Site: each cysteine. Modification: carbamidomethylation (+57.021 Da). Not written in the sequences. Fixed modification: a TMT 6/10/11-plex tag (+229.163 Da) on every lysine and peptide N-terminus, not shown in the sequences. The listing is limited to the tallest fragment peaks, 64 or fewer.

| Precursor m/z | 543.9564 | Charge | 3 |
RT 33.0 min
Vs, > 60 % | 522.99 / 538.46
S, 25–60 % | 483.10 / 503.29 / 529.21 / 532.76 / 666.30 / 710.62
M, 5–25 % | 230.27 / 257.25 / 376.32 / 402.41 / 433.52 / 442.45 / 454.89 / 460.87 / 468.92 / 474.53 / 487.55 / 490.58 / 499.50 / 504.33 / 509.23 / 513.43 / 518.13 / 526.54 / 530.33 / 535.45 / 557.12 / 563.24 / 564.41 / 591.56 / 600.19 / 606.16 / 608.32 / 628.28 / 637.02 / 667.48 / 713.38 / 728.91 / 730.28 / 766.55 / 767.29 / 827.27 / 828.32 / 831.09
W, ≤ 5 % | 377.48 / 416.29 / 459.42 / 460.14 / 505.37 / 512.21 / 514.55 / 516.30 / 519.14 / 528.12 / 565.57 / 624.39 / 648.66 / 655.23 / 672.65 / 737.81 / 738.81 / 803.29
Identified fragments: y3 = 416.29, y4 = 503.29, y5 = 666.30, y6 = 803.29, y6^2+ = 402.41, y7^2+ = 459.42, b3 = 529.21, b5 = 713.38, b6 = 827.27, b7^2+ = 483.10, y4 isotope = 504.33, b3 isotope = 530.33, y5 isotope = 667.48, b6 isotope = 828.32
Candidates, best first:
#1 DIAPSNHYSLQR, probability 0.95
Elemental formula: C68[13C]4H113N20[15N]O22; Precursor mass error: +0.0 ppm; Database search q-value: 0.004; Species: Homo sapiens; Precursor neutral mass: 1628.847 Da

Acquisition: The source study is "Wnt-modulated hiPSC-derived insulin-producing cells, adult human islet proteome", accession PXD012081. The sample under study is from Homo sapiens. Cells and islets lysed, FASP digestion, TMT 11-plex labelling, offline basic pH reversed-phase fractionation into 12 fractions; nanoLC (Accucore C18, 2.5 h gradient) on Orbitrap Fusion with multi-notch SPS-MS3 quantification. Conditions of this sample: run type: fraction series; material: hiPSC-derived pancreatic endocrine cells and adult pancreatic islets (mixed in TMT pool); extract: basic pH reversed-phase peptide fraction. The proteins had been digested by trypsin. Spectra from Orbitrap Fusion, fragmentation method CID. Low-resolution MS/MS; allow 0.5 m/z on fragment masses.